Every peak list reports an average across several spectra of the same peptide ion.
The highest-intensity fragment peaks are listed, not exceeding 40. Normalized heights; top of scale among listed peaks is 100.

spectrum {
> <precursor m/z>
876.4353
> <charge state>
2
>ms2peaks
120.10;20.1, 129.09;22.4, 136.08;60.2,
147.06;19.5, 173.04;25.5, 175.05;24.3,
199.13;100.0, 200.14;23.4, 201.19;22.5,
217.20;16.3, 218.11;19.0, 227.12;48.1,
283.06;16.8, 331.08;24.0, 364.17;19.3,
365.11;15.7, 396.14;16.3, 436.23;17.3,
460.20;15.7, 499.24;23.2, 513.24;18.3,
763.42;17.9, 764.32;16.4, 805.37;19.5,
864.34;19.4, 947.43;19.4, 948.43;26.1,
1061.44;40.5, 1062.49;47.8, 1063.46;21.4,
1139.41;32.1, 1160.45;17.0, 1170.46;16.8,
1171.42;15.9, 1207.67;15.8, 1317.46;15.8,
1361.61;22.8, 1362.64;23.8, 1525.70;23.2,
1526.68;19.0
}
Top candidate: IIYGGSVN[+0.9840]AANC[+57.0215]AELAK
Est. probability: 0.95
Chemical formula: C75H122N20O26S
Intensity explained: 56%
Bond coverage: 8 of 16
Fragment annotation: 129.09 y1-H2O; 136.08 imm(Y); 147.06 y1; 199.13 a2; 218.11 y2; 227.12 b2; 331.08 y3; 460.20 y4; 513.24 y5-H2O; 763.42 y15^2; 805.37 y7 or b8; 947.43 y9 or b10; 1061.44 b11; 1062.49 y10; 1063.46 y10 iso1; 1362.64 y14; 1525.70 y15; 1526.68 y15 iso1

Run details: The sample was obtained from Zea mays. The spectra were recorded with HCD fragmentation. MS2 resolution: low (0.5 m/z tolerance).